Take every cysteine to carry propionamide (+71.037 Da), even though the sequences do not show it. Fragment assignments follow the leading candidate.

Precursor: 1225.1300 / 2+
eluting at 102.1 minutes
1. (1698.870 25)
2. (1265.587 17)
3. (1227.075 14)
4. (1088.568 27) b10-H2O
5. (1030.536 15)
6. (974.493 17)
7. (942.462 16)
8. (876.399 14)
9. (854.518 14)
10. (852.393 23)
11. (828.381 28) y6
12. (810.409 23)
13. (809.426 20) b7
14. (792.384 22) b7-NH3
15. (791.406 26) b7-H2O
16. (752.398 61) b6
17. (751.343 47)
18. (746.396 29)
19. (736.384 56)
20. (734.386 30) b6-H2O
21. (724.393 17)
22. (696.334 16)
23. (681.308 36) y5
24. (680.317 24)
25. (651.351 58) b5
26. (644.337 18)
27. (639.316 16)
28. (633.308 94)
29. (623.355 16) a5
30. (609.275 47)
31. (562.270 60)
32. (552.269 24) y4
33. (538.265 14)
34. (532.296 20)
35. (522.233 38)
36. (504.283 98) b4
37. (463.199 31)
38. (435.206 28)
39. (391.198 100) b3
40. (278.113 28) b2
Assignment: NYIIFTGPSITSLTLFEEFEK (probable, 90%)
Molecular formula: C116H173N23O35 | Intensity explained: 44% | Bonds covered: 9 of 20 | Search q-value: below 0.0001 | Source protein: PiggyBac transposable element-derived protein 5 (PGBD5, Q8N414) | Residues: 337-357 | Species: Homo sapiens | Neutral mass: 2448.245 Da

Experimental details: The sample was obtained from Homo sapiens. Conditions of this sample: material: cerebral cortex; clinical group: chronic traumatic encephalopathy; extract: sarkosyl-insoluble fraction. Proteolysis: trypsin. Instrument | timsTOF Pro.